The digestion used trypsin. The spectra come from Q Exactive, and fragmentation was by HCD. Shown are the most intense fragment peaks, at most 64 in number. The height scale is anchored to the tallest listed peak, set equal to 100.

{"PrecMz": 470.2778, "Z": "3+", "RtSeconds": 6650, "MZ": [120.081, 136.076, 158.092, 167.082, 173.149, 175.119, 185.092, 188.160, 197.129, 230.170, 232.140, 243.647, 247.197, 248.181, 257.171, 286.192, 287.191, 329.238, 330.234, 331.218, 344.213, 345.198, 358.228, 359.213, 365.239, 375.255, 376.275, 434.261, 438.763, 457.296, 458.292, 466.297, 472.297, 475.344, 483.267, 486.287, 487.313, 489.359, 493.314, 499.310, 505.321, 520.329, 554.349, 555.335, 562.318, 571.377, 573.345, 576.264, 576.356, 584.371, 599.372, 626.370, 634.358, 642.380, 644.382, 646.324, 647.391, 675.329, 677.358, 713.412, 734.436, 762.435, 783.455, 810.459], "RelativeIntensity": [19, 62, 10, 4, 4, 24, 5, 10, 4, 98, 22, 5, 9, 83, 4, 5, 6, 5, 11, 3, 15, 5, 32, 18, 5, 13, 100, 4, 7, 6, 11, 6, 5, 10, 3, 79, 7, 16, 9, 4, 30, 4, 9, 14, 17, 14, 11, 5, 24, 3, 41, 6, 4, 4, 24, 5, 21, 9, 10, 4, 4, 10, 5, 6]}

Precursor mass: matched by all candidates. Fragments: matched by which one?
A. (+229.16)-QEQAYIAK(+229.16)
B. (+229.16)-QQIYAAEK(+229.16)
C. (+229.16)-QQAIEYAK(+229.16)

(+229.16)-QQIYAAEK(+229.16), choice B. For the b and y ions, the match counts are 2 for A, 9 for B and 3 for C.

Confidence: firm
Identified fragments: 136.076 -> Y immonium, 230.170 -> intact tag, 330.234 -> a1, 358.228 -> b1, 376.275 -> y1, 458.292 -> a2, 486.287 -> b2, 487.313 -> y2-18, 505.321 -> y2, 571.377 -> a3, 576.356 -> y3, 599.372 -> b3, 647.391 -> y4, 734.436 -> a4, 762.435 -> b4, 810.459 -> y5